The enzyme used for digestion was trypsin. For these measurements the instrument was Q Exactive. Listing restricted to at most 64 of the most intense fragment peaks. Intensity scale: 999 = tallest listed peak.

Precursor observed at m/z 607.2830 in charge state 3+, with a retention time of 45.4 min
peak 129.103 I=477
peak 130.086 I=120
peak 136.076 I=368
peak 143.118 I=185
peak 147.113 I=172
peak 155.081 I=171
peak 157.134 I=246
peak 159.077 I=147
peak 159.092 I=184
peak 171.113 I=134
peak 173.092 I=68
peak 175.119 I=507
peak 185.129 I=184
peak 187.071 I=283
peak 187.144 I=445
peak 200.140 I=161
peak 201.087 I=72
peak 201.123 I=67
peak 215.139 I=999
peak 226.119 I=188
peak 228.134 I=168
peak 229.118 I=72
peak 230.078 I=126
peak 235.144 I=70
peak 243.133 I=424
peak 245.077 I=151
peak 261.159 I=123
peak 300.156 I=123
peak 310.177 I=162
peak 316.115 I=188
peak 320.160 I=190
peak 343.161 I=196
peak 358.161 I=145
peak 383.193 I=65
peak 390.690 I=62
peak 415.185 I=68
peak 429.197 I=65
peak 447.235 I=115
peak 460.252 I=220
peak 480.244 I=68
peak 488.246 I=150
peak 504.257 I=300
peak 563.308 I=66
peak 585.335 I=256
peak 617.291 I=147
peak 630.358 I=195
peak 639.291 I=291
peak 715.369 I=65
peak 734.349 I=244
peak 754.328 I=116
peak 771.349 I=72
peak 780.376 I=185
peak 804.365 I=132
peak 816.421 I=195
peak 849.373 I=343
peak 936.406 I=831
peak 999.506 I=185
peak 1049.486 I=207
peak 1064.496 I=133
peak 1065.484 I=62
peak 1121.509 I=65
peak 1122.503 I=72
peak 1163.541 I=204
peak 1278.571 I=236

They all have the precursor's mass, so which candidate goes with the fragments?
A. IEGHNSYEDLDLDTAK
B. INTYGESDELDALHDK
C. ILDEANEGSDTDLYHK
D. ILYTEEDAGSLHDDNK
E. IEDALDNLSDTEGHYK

Best fit: E

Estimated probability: 99%
Fragment assignments:
147.113,y1
310.177,y2
447.235,y3
504.257,y4
734.349,y6
849.373,y7
936.406,y8
1049.486,y9
1163.541,y10
1278.571,y11
243.133,b2
358.161,b3
429.197,b4
771.349,b7
129.103,y1-H2O
130.086,y1-NH3
639.291,b6-H2O
754.328,b7-NH3
215.139,a2
157.134,internal AL-CO
159.077,internal DA-CO
185.129,internal AL
187.071,internal DA
200.140,internal NL-CO
201.123,internal LS
228.134,internal NL
229.118,internal LD
230.078,internal DN
245.077,internal ED
300.156,internal DAL
316.115,internal EDA
343.161,internal LDN
415.185,internal DALD
136.076,imm Y